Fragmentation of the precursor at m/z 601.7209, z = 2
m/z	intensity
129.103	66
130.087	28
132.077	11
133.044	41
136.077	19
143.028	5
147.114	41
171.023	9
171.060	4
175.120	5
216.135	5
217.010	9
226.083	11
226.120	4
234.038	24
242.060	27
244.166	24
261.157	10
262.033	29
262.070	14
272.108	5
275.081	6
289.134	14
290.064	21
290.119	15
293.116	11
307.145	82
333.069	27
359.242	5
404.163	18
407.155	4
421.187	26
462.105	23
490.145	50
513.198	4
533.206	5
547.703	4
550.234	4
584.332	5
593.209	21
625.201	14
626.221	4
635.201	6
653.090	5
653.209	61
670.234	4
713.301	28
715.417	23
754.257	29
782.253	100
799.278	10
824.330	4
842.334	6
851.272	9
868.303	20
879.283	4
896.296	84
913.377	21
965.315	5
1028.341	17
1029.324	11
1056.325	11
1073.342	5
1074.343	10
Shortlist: {"M[+15.9949]C[+57.0215]AE[-18.0106]YENC[+57.0215]K": "75%", "other": "25%"}
Annotation:
129.103	66	y1-H2O+
130.087	28	y1-NH3+
132.077	11	?
133.044	41	imm C(cam)
136.077	19	imm Y
143.028	5	?
147.114	41	y1+
171.023	9	?
171.060	4	?
175.120	5	?
216.135	5	?
217.010	9	?
226.083	11	?
226.120	4	?
234.038	24	?
242.060	27	?
244.166	24	?
261.157	10	?
262.033	29	?
262.070	14	?
272.108	5	?
275.081	6	internal NC[+57.0215]
289.134	14	y2-H2O+
290.064	21	b2-H2O+
290.119	15	y2-NH3+
293.116	11	internal YE
307.145	82	y2+
333.069	27	?
359.242	5	?
404.163	18	y3-NH3+
407.155	4	internal YEN
421.187	26	y3+
462.105	23	?
490.145	50	b4+
513.198	4	?
533.206	5	y4-NH3+
547.703	4	?
550.234	4	y4+
584.332	5	?
593.209	21	parent-NH3++
625.201	14	?
626.221	4	?
635.201	6	b5-H2O+
653.090	5	?
653.209	61	b5+
670.234	4	?
713.301	28	y5+
715.417	23	?
754.257	29	a6+
782.253	100	b6+
799.278	10	?
824.330	4	y6+
842.334	6	?
851.272	9	?
868.303	20	a7+
879.283	4	?
896.296	84	b7+
913.377	21	?
965.315	5	?
1028.341	17	?
1029.324	11	?
1056.325	11	b8+
1073.342	5	?
1074.343	10	?

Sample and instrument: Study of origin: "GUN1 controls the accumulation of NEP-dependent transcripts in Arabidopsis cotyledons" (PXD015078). Origin (species): Arabidopsis thaliana. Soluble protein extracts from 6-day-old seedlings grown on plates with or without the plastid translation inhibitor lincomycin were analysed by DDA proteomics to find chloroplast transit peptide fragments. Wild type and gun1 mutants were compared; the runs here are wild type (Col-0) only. Sample details: strain: Col-0; genotype: wild type; material: seedlings (cotyledons); treatment: lincomycin; time: 6 days after sowing; extract: soluble protein fraction. Protein digestion was performed with trypsin. Measured on Q Exactive.